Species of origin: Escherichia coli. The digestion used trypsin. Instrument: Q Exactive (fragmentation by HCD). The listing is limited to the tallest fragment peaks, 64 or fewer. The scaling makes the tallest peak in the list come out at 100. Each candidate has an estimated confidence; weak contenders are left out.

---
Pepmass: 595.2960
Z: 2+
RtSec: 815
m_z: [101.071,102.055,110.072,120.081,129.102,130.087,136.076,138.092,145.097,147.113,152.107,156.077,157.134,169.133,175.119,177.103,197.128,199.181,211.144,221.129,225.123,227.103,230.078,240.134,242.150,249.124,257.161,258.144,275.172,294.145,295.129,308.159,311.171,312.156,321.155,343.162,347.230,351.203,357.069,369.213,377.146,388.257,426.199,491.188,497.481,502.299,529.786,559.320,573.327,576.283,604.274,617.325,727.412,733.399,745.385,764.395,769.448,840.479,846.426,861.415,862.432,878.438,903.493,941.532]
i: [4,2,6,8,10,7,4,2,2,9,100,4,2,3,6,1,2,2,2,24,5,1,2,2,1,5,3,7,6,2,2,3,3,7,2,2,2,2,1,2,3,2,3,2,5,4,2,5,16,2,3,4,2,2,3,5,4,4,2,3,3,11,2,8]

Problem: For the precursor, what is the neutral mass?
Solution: M = (m/z − 1.00728) × 2 = 1188.577 Da.

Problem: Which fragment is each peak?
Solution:
147.113	y1+
275.172	y2+
388.257	y3+
502.299	y4+
617.325	y5+
764.395	y6+
878.438	y7+
312.156	b2+
426.199	b3+
129.102	y1-H2O+
130.087	y1-NH3+
257.161	y2-H2O+
258.144	y2-NH3+
861.415	y7-NH3+
294.145	b2-H2O+
295.129	b2-NH3+
343.162	internal-DNI
377.146	internal-NFD
491.188	internal-NFDN
101.071	immonium Q
120.081	immonium F

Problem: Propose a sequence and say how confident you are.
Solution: DK(cr)NFDNIQK
Confidence: 99%

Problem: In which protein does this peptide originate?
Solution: Respiratory nitrate reductase 1 beta chain (narH, P11349), residues 158 to 166.

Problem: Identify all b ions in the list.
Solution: b2 and b3.